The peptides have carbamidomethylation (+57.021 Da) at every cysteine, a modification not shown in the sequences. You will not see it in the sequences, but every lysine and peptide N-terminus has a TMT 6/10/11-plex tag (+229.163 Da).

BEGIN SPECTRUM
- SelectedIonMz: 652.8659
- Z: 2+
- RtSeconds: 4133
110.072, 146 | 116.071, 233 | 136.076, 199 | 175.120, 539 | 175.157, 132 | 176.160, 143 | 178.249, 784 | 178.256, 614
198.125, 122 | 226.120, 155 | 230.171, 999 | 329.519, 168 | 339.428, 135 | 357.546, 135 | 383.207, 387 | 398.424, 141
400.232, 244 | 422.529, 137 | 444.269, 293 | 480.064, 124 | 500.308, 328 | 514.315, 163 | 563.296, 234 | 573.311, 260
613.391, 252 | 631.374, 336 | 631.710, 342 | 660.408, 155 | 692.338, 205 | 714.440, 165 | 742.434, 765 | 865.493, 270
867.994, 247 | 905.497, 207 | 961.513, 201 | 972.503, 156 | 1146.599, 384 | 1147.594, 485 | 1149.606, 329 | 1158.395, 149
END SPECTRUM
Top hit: NGVLEYPQR, probability 99%
Modified residues: only the fixed ones | Precursor mass error: +6.5 ppm | Explained intensity: 41% | Cleavages seen: 6 of 8 | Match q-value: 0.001 | Protein's organism: Desulfitobacterium hafniense | Order not shown by the fragments: G2-V3, P7-Q8
Peak identities: 136.076: immonium Y | 175.120: y1 | 230.171: intact tag | 383.207: y3-NH3 | 400.232: y3 | 500.308: b3 | 563.296: y4 | 613.391: b4 | 692.338: y5 | 714.440: a5 | 742.434: b5 | 905.497: b6 | 961.513: y8

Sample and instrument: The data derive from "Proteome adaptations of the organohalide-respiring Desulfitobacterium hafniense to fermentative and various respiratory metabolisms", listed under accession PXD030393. The sample originates from Desulfitobacterium hafniense DCB-2. Recorded for this sample: strain: DCB-2; material: cells; extract: OFF-Gel peptide fraction; fraction: 08. Digestion enzyme: trypsin. MS instrument: Orbitrap Fusion Lumos | fragmentation: HCD.